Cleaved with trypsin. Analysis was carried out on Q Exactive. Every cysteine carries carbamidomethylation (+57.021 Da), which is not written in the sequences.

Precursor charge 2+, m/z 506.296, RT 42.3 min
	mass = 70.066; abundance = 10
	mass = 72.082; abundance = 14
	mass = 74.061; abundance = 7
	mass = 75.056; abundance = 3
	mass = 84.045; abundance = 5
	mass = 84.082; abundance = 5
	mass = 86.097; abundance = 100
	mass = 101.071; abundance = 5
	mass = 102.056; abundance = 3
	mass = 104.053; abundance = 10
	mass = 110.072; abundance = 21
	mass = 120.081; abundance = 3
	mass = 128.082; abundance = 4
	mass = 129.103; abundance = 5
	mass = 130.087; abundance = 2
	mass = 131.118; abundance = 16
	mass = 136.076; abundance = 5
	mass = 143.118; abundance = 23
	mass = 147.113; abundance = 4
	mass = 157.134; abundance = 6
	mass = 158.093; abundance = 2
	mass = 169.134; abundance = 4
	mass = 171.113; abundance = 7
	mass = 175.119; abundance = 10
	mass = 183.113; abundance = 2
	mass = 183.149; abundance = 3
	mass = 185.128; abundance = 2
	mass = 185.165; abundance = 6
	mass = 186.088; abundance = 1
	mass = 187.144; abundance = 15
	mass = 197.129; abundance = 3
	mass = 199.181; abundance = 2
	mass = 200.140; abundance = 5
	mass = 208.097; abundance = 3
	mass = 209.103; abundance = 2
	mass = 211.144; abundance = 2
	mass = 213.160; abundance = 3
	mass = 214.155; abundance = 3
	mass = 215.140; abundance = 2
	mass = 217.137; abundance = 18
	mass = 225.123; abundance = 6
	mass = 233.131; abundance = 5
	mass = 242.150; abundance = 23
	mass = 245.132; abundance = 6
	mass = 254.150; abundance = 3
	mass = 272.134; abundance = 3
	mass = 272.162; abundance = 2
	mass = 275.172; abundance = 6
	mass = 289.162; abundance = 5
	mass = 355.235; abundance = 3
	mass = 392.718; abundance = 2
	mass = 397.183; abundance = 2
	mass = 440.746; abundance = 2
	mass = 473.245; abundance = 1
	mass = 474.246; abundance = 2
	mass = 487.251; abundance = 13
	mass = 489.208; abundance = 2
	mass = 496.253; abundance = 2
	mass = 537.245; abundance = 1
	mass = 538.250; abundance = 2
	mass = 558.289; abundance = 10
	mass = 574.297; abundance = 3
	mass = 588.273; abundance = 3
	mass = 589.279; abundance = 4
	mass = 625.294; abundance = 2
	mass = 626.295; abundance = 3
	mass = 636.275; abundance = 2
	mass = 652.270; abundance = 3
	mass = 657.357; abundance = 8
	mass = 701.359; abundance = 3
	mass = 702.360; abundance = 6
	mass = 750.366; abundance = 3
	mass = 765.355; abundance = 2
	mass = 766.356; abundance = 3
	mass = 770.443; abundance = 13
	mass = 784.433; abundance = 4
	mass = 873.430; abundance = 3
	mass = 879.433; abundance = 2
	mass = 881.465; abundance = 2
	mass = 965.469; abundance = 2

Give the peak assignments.
147.113 [y1 +K] | 275.172 [y3 +GA] | 487.251 [y5 +PD] | 558.289 [y6 +A] | 657.357 [y7 +V] | 770.443 [y8 +L] | 242.150 [b2 +LQ] | 355.235 [b3 +L] | 129.103 [y1-H2O] | 130.087 [y1-NH3] | 200.140 [y2-H2O] | 881.465 [y9-NH3] | 440.746 [y9-H2O^2] | 225.123 [b2-NH3] | 214.155 [a2] | 143.118 [int(VA-CO)] | 171.113 [int(VA)] | 185.165 [int(LV-CO)] | 213.160 [int(LV)] | 70.066 [P immonium] | 72.082 [V immonium] | 84.045 [Q-NH3 immonium] | 84.082 [K-NH3 immonium] | 86.097 [L/I immonium] | 101.071 [Q immonium]

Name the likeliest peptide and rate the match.
LQLVAPDGAK, 99%

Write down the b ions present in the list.
b2 and b3.

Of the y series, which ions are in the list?
y1, y3, y5, y6, y7 and y8.